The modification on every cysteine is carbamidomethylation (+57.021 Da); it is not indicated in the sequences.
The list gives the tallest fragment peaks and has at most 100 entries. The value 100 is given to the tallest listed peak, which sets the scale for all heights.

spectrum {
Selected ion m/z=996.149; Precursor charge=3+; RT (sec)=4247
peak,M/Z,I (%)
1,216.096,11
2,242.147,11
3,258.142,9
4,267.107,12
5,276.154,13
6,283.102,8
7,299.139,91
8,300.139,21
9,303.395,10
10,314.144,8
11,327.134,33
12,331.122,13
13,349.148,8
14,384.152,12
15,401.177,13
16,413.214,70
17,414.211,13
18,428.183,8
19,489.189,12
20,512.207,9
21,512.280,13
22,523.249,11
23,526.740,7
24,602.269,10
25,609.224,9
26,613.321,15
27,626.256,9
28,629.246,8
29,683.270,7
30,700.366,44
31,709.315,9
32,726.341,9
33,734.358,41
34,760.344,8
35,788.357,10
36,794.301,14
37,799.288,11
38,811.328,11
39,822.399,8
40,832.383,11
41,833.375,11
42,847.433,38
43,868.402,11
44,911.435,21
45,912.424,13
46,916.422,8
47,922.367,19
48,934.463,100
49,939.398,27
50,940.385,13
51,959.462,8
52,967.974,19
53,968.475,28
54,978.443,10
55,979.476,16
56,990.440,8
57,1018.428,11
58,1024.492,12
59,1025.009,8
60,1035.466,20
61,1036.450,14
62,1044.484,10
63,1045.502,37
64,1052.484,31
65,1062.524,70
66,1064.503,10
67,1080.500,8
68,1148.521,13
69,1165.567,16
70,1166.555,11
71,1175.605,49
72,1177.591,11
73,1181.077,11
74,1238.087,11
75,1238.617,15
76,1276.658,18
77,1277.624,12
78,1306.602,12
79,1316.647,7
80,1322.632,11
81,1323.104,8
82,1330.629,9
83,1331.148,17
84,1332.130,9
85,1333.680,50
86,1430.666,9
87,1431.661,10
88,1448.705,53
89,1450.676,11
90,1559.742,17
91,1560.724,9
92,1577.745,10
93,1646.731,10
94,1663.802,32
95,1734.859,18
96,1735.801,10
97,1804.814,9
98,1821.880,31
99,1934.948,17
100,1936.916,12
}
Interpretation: YYGQNGQQILSASQDGTLQSFSTVHEK - very high
Share of listed intensity explained: 69%
Bond coverage: 23 of 26
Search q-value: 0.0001
Source protein: WD repeat-containing protein 36 (WDR36, Q8NI36)
Taxon: Homo sapiens
Neutral mass: 2985.425 Da
Residues the ladder does not order: S13-Q14, E26-K27
Fragment matches: 216.096 [SQ internal] | 258.142 [y2-H2O] | 267.107 [HE internal] | 276.154 [y2] | 299.139 [a2] | 314.144 [GQQ internal] | 327.134 [b2] | 331.122 [SQD internal] | 384.152 [b3] | 413.214 [y3] | 512.207 [b4] | 512.280 [y4] | 523.249 [y9-NH3²⁺] | 609.224 [b5-NH3] | 613.321 [y5] | 626.256 [b5] | 683.270 [b6] | 700.366 [y6] | 794.301 [b7-NH3] | 811.328 [b7] | 847.433 [y7] | 911.435 [y17²⁺] | 922.367 [b8-NH3] | 934.463 [y8] | 939.398 [b8] | 959.462 [y18-NH3²⁺] | 967.974 [y18²⁺] | 968.475 [y18²⁺ 13C] | 1024.492 [a9] | 1035.466 [b9-NH3] | 1045.502 [y9-NH3] | 1052.484 [b9] | 1062.524 [y9] | 1148.521 [b10-NH3] | 1165.567 [b10] | 1175.605 [y10] | 1181.077 [y22²⁺] | 1238.087 [y23²⁺] | 1276.658 [y11] | 1306.602 [b12-NH3] | 1316.647 [y12-NH3] | 1330.629 [y25²⁺] | 1333.680 [y12] | 1430.666 [y13-H2O] | 1431.661 [y13-NH3] | 1448.705 [y13] | 1559.742 [y14-NH3] | 1663.802 [y15] | 1734.859 [y16] | 1804.814 [y17-NH3] | 1821.880 [y17] | 1934.948 [y18]

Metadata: The sample material stems from Homo sapiens. Experimental condition: material: cells; extract: anti-Flag immunoprecipitation. Proteolysis was carried out with trypsin. Peptides were fragmented with HCD and the spectra were recorded on Q Exactive HF.